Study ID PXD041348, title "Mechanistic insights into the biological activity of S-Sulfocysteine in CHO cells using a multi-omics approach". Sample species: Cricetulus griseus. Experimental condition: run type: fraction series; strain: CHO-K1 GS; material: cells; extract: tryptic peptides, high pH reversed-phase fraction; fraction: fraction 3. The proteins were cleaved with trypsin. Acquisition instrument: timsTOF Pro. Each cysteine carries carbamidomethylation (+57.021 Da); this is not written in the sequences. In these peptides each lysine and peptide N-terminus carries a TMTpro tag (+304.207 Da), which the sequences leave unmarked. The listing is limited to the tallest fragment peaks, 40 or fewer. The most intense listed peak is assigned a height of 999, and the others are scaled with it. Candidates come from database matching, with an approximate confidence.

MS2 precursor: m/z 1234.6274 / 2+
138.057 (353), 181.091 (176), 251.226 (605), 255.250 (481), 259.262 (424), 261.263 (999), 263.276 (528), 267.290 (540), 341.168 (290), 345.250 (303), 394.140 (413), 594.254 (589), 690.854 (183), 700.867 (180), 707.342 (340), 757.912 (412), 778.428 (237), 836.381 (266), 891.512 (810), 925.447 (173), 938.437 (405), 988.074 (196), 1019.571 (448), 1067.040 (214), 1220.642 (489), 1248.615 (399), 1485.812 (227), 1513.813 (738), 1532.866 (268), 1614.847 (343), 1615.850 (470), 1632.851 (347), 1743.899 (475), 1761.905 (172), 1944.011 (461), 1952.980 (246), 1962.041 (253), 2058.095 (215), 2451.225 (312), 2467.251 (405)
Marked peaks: 394.140 -> y3+, 594.254 -> y5+, 707.342 -> y6+, 836.381 -> y7+, 1248.615 -> y11+, 778.428 -> b5+, 891.512 -> b6+, 1019.571 -> b7+, 1220.642 -> b9+, 1761.905 -> b14+, 1962.041 -> b16+, 1513.813 -> b12-H2O+, 1614.847 -> b13-H2O+, 1615.850 -> b13-NH3+, 1743.899 -> b14-H2O+, 1944.011 -> b16-H2O+, 2058.095 -> b17-NH3+
Plausible peptides:
  DISSAIQSNPTLTELSLCTN 90%
Chemical formula: C97[13C]7H175N25[15N]2O39S | Bonds covered: 9 of 19 | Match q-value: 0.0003 | From protein: Ribonuclease inhibitor (Rnh1, A0A061IDQ0) | Location: 80-99 | Taxon: Cricetulus griseus | Precursor neutral mass: 2467.240 Da | Order taken from the database: D1-A5, S8-N9, P10-T13, C18-N20